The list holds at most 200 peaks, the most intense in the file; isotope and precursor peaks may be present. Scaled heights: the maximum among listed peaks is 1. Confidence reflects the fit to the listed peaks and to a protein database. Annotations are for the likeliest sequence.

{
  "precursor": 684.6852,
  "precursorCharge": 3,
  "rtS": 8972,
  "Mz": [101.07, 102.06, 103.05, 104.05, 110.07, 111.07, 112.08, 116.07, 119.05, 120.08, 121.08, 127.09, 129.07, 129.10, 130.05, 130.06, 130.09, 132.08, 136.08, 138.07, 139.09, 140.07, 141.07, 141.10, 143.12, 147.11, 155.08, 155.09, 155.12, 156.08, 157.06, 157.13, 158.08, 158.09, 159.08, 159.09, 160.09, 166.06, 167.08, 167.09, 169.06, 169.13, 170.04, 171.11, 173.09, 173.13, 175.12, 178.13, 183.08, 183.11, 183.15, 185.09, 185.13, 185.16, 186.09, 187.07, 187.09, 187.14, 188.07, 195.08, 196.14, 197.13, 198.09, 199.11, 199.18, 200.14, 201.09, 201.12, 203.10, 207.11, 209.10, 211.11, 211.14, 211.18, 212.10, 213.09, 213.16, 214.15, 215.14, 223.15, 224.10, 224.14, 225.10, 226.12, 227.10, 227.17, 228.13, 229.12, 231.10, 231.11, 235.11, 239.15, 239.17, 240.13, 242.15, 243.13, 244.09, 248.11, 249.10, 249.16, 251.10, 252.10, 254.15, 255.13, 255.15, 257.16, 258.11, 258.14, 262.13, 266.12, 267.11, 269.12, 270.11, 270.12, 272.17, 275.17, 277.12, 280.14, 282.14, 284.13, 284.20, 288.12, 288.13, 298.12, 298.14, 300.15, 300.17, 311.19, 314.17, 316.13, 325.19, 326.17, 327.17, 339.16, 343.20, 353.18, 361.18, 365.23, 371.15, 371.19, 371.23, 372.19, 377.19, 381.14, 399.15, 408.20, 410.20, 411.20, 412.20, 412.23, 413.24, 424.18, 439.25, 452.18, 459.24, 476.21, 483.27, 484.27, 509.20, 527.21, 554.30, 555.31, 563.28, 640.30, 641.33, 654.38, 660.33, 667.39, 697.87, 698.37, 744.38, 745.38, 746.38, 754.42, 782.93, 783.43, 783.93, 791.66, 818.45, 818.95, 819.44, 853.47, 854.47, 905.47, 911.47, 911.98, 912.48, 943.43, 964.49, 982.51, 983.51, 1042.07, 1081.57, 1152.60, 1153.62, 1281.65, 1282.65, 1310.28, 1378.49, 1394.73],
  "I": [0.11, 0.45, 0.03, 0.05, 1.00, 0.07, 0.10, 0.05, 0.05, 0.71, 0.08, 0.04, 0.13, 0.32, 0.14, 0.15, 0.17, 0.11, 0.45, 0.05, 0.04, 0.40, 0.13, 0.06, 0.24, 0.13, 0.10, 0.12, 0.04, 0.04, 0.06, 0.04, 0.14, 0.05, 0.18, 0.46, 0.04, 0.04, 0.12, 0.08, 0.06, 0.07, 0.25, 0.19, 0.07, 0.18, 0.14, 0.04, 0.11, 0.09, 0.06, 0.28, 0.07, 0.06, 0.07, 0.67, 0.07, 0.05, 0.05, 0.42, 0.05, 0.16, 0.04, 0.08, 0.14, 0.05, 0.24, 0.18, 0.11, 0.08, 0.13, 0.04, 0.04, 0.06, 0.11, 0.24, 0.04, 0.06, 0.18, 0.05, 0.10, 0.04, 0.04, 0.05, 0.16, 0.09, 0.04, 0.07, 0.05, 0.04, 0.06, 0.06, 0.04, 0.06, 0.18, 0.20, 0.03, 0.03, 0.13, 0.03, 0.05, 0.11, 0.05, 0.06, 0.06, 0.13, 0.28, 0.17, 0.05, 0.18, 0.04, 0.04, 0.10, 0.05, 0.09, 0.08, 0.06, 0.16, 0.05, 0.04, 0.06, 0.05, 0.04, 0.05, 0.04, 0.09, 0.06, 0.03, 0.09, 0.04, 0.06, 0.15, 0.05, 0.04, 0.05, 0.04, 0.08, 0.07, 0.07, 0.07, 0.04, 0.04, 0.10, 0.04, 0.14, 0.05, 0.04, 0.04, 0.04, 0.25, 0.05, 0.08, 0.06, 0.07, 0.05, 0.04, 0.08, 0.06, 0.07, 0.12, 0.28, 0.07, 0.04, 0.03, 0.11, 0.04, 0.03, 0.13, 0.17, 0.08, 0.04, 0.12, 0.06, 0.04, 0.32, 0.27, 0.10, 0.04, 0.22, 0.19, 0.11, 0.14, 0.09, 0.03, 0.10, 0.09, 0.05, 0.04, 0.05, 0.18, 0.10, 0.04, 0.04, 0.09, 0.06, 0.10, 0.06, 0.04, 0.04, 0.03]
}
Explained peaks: 101.07 is immonium Q; 102.06 is a1; 110.07 is immonium H; 111.07 is immonium H 13C; 129.10 is y1-H2O; 130.09 is y1-NH3; 147.11 is y1; 159.09 is immonium W; 160.09 is immonium W 13C; 203.10 is a2; 213.09 is b2-H2O; 231.10 is b2; 242.15 is int. AGL; 257.16 is y2-H2O; 258.11 is int. GEA; 258.14 is y2-NH3; 270.11 is b3-H2O; 275.17 is y2; 280.14 is int. AAH; 282.14 is int. EAV-H2O; 284.20 is int. GLI; 288.12 is b3; 300.15 is int. EAV; 314.17 is int. IEA; 371.19 is int. EAGL; 399.15 is b4-H2O; 408.20 is int. AAHQ; 412.23 is y3; 413.24 is int. GLIE; 483.27 is y4; 484.27 is y4 13C; 527.21 is b6-H2O; 554.30 is y5; 555.31 is y5 13C; 640.30 is b7-H2O; 641.33 is y11++; 667.39 is y6; 697.87 is y12++; 698.37 is y12++ 13C; 754.42 is y13++; 782.93 is y14++; 783.43 is y14++ 13C; 783.93 is y14++ 13C2; 818.45 is y15++; 818.95 is y15++ 13C; 819.44 is y15++ 13C2; 853.47 is y7; 854.47 is y7 13C; 911.47 is y17++; 911.98 is y17++ 13C; 912.48 is y17++ 13C2; 964.49 is y8-H2O; 982.51 is y8; 983.51 is y8 13C; 1081.57 is y9; 1152.60 is y10; 1153.62 is y10 13C; 1281.65 is y11; 1282.65 is y11 13C; 1394.73 is y12
Putative peptide: ETGEAGLIEAVEWIAAHQK - 99%
Modified residues: none
Molecular formula: C91H142N24O30
Bond coverage: 17 of 18
Precursor neutral mass: 2051.034 Da

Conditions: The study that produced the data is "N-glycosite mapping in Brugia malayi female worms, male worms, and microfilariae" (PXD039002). The sample derives from Brugia malayi. Enzymatic digestion was performed using trypsin. Spectra from Q Exactive, fragmentation method HCD.